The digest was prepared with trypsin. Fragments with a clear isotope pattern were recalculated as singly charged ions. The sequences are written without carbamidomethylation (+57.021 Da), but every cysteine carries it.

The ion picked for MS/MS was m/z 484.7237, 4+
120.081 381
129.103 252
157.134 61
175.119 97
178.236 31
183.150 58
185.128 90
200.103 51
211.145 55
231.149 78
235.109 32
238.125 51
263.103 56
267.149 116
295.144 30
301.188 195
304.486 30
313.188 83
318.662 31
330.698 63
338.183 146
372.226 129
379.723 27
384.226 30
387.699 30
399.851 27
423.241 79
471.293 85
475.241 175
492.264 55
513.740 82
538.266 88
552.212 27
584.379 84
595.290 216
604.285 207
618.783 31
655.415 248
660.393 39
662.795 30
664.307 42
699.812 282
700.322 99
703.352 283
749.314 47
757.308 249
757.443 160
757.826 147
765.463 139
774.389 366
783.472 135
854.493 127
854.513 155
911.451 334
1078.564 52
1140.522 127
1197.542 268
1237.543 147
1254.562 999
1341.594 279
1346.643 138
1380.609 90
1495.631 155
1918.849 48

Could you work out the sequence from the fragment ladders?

A precursor at m/z 484.7237 with charge 4+ means a neutral mass of 1934.866 Da.

Take water plus a proton (19.018) as the start and read the y series from the C-terminus:
y1 175.119: +156.101 = R
y2 338.183: +163.064 = Y
y3 475.241: +137.058 = H
y4 604.285: +129.044 = E
y5 703.352: +99.067 = V
y6 774.389: +71.037 = A
y7 911.451: +137.062 = H
y9 1140.522: +229.071 = maybe D + N; order not shown
y10 1197.542: +57.020 = G
y11 1254.562: +57.020 = G
y12 1341.594: +87.032 = S
Last y -> MH+ (whole peptide): 594.28 = a gap, not read here

b series, reading in from the N-terminus, initial value a proton (1.007):
b? 423.241: +422.234 = a gap, not read here
b? 538.266: +115.025 = D
b? 595.290: +57.024 = G

What the steps support is {422.234}DGSGG{229.071}HAVEHYR; they leave the rest open.

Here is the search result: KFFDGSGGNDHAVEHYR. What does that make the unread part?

KFF weighs 422.232, for the gap of 422.234.
ND weighs 229.070, for the gap of 229.071.
Its calculated mass is 1934.866 Da, and the precursor gives 1934.866.

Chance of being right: 99%
Ions assigned:
120.08,imm(F)
175.12,y1
235.11,int. FD-CO
238.13,y3++
263.10,int. FD
267.15,int. FF-CO
295.14,int. FF
304.49,y7+++
338.18,y2
387.70,y6++
399.85,y10+++
423.24,b3
475.24,y3
513.74,y8++
538.27,b4
595.29,b5
604.29,y4
618.78,y11-H2O++
662.80,y12-NH3++
664.31,b6-H2O
699.81,y13++
703.35,y5
774.39,y6
911.45,y7
1140.52,y9
1197.54,y10
1237.54,y11-NH3
1254.56,y11
1341.59,y12
1380.61,y13-H2O
1495.63,y14-H2O